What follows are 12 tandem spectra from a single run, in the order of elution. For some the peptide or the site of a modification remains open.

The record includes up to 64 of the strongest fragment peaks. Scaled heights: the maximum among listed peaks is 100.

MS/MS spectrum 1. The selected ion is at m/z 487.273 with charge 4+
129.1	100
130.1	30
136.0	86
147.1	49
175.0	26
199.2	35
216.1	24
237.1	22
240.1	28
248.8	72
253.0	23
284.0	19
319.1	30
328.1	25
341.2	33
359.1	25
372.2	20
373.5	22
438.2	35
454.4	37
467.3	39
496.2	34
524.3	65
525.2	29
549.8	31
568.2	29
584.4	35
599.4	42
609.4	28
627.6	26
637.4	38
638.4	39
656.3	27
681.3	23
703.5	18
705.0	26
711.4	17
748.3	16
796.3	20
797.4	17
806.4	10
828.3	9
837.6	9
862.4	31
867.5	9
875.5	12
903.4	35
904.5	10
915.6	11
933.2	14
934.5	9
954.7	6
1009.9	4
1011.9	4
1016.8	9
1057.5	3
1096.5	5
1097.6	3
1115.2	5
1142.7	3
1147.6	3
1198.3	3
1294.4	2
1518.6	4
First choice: not identified
Observed mass: 1945.063 Da

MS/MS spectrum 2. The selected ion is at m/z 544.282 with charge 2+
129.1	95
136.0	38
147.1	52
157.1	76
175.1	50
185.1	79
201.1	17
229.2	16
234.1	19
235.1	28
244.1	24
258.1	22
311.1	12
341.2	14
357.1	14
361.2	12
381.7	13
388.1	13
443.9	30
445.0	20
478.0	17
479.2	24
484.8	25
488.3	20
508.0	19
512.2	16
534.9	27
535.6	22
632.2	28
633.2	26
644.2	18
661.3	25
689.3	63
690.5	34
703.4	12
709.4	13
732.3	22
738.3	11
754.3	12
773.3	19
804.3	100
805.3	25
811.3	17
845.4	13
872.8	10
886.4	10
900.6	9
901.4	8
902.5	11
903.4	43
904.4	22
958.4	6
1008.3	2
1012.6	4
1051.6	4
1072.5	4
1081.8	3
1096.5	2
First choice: ALVDGPCTGVR (0.95)
Elemental formula: C45H78N14O15S
Matched intensity: 38%
Bond coverage: 5 of 10
Observed mass: 1086.549 Da
Residues the ladder does not order: A1-L2, P6-V10
Labelled peaks:
m/z 157.1: a(2) or y(1)-H2O
m/z 175.1: y(1)
m/z 185.1: b(2)
m/z 632.2: y(6)
m/z 689.3: y(7)
m/z 690.5: y(7) M+1
m/z 804.3: y(8)
m/z 805.3: y(8) M+1
m/z 886.4: y(9)-NH3
m/z 903.4: y(9)
m/z 904.4: y(9) M+1

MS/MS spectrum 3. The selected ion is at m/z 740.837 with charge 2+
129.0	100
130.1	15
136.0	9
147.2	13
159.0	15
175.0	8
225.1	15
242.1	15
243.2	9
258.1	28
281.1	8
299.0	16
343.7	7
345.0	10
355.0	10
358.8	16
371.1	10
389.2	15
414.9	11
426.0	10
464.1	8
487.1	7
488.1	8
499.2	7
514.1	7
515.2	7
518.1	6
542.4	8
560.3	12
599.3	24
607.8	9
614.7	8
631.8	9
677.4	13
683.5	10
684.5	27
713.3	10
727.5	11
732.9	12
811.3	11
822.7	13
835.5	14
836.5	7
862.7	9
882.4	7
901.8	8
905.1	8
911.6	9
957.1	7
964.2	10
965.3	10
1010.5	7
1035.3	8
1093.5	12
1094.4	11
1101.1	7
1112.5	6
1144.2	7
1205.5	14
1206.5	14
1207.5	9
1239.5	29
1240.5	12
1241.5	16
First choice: KEEMSKEMDPEK (0.85)
Elemental formula: C60H101N15O24S2
Matched intensity: 25%
Bond coverage: 6 of 11
Observed mass: 1479.659 Da
Residues the ladder does not order: K1-E2, S5-M8, D9-P10
Labelled peaks:
m/z 129.0: y(1)-H2O
m/z 147.2: y(1)
m/z 258.1: b(2)
m/z 488.1: y(4)
m/z 518.1: b(4)
m/z 1094.4: y(9)
m/z 1205.5: b(10)
m/z 1206.5: y(10)-NH3
m/z 1207.5: y(10)-NH3 M+1

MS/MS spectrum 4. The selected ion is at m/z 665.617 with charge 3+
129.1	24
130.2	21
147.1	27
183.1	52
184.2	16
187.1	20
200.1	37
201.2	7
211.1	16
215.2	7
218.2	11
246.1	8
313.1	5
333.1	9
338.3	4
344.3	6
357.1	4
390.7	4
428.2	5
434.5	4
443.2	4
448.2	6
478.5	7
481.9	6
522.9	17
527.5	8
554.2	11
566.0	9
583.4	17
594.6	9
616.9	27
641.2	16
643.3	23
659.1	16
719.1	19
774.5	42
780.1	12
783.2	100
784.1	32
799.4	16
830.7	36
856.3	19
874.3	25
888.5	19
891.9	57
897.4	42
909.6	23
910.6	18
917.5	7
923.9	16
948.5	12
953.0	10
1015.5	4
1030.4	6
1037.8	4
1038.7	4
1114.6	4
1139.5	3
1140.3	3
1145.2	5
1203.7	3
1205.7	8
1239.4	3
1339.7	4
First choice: not identified
Observed mass: 1993.829 Da

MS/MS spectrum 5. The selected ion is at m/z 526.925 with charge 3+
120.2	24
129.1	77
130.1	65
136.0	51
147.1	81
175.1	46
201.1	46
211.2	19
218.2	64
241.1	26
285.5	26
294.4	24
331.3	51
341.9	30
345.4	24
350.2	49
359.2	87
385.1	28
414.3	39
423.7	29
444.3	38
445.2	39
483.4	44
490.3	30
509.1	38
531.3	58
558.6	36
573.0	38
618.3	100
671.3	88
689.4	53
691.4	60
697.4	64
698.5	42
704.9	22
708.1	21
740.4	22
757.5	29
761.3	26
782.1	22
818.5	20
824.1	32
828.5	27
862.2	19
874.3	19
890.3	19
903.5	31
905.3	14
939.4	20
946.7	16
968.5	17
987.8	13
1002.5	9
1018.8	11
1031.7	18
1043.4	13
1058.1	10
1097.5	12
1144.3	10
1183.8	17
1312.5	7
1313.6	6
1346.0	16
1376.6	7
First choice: no confident match
Observed mass: 1577.753 Da

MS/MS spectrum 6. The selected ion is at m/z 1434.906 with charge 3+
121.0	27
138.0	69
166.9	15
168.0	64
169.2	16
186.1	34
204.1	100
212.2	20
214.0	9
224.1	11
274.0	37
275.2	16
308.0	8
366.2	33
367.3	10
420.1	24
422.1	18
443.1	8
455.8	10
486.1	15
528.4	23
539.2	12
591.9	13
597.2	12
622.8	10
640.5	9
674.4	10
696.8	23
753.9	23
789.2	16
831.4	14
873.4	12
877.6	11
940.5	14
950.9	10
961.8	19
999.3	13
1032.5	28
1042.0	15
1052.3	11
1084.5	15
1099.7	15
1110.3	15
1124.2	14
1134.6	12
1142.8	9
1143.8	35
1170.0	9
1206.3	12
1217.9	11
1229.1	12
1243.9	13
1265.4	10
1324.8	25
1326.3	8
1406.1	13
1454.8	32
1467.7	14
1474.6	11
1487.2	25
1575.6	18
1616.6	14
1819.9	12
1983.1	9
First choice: not identified
Observed mass: 4301.696 Da

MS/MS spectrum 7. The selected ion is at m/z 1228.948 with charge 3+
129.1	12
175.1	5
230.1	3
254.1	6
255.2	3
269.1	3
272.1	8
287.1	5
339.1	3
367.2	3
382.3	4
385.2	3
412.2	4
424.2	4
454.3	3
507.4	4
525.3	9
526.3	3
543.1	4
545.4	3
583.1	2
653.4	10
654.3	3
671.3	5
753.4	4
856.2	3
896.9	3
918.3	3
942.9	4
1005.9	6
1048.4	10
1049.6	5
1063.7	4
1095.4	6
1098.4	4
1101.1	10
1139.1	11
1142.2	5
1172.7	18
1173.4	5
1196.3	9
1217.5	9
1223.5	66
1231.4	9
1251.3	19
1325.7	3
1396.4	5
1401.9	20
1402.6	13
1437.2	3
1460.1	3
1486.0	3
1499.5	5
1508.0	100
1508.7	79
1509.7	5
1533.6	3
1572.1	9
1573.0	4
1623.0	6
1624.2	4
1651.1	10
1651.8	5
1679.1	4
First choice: not identified
Observed mass: 3683.822 Da

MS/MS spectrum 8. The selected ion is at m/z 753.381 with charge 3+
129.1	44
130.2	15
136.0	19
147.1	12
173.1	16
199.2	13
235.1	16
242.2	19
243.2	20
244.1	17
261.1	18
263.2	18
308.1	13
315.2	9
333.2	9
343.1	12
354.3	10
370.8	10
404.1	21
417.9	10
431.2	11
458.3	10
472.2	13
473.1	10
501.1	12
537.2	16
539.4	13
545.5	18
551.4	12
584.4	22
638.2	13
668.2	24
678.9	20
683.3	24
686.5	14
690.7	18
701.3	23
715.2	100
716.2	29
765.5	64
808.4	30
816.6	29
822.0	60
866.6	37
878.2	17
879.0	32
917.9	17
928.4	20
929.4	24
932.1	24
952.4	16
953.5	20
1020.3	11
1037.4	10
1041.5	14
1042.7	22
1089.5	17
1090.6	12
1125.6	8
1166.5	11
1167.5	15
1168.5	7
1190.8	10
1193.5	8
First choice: no peptide assigned
Observed mass: 2257.121 Da

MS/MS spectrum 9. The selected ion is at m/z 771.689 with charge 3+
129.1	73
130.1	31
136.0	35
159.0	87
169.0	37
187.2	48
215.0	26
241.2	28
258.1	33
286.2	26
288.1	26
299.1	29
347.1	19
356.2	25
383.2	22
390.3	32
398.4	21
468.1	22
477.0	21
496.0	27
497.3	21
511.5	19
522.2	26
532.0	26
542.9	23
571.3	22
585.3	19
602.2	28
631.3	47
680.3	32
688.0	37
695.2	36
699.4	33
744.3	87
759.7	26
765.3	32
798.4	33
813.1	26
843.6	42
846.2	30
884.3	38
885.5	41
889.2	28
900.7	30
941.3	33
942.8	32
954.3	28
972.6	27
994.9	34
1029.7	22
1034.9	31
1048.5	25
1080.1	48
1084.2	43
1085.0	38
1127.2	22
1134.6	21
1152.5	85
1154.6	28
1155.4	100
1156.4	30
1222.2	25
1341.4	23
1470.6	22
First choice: [+42.0106]-TDMADNHQEAWEVLVNAAEK (0.99)
Elemental formula: C98H149N27O36S
Matched intensity: 33%
Bond coverage: 10 of 19
Observed mass: 2312.045 Da
Residues the ladder does not order: T1-M3, A4-Q8, N16-A17, A18-K20
Labelled peaks:
m/z 129.1: y(1)-H2O
m/z 159.0: Imm-W
m/z 347.1: y(3)
m/z 390.3: b(3)
m/z 532.0: y(5)
m/z 542.9: b(9)++
m/z 631.3: y(6)
m/z 680.3: y(12)++
m/z 744.3: y(7)
m/z 843.6: y(8)
m/z 972.6: y(9)
m/z 1084.2: b(19)++ or b(9)
m/z 1155.4: b(10)
m/z 1156.4: b(10) M+1
m/z 1341.4: b(11)
m/z 1470.6: b(12)

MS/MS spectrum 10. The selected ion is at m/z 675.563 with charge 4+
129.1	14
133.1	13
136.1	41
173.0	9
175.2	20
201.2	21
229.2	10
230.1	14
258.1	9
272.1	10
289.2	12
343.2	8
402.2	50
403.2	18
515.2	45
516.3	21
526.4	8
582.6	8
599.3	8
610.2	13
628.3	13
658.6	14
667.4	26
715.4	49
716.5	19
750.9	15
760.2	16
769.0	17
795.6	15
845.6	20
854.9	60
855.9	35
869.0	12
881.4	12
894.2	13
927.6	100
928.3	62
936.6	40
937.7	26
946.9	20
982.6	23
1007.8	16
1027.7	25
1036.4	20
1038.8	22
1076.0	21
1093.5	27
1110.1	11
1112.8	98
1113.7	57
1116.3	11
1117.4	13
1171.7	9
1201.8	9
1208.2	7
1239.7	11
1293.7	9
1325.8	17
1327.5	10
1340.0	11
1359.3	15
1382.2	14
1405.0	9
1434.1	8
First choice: none found
Observed mass: 2698.223 Da

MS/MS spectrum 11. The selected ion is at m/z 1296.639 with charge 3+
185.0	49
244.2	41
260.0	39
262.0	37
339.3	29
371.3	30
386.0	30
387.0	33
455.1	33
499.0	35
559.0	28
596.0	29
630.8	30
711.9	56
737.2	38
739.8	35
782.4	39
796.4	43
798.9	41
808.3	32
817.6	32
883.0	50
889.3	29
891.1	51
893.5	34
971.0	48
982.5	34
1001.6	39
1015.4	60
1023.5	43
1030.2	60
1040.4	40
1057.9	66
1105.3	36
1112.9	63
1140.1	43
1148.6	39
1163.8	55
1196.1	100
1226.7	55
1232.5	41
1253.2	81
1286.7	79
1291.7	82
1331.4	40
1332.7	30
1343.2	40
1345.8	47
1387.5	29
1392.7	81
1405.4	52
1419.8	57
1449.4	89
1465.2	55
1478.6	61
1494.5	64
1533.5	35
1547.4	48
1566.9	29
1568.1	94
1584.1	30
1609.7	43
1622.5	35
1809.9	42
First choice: no peptide assigned
Observed mass: 3886.895 Da

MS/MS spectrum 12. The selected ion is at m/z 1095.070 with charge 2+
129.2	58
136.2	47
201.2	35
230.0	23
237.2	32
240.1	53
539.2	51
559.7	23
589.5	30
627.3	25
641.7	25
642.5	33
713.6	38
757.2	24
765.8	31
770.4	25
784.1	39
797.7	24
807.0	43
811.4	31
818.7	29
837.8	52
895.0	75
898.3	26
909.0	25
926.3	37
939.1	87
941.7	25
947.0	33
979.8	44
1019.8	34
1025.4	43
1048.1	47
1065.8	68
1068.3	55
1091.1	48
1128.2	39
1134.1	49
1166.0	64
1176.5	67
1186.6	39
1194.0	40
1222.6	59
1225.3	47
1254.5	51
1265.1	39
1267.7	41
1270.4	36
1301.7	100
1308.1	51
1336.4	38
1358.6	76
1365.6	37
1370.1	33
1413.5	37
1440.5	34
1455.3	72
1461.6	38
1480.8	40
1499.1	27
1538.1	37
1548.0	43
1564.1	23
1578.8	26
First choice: unknown
Observed mass: 2188.125 Da

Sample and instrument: This one is from Xenopus laevis. Recorded for this sample: material: egg extract; extract: biotinylated H3.3 N-terminal tail peptide pull-down, streptavidin beads. Protein cleavage by trypsin. For these measurements the instrument was Orbitrap Fusion and fragmentation was done by HCD. Fragment tolerance: 0.5 m/z.